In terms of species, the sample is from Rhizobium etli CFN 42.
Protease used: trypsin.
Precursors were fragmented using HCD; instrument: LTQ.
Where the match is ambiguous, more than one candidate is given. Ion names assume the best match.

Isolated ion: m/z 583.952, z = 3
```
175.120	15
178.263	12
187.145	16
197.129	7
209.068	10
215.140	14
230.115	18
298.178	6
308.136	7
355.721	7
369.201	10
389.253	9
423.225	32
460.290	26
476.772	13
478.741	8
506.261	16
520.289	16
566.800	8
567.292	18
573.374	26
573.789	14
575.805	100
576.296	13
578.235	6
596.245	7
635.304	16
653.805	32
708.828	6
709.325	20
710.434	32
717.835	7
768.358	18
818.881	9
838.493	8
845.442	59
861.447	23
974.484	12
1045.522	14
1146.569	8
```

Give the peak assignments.
m/z 175.120: y1
m/z 187.145: a2
m/z 197.129: b2-H2O
m/z 215.140: b2
m/z 230.115: int TQ
m/z 298.178: b3-H2O
m/z 369.201: y3
m/z 423.225: y7^2
m/z 478.741: y8-H2O^2
m/z 506.261: y4
m/z 573.789: y10^2
m/z 635.304: y5
m/z 653.805: y11^2
m/z 708.828: y12-H2O^2
m/z 709.325: y12-NH3^2
m/z 717.835: y12^2
m/z 768.358: y13^2
m/z 818.881: y14^2
m/z 845.442: y7
m/z 974.484: y8
m/z 1045.522: y9
m/z 1146.569: y10

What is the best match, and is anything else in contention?
LTTQC(cam)TAEPIEHGHR (confident)
Probably mixed in: ESNQHLATLR (2+, m/z 584.81): y3 389.253, y4 460.290, y5 573.374, b5 596.245, y6 710.434, y7 838.493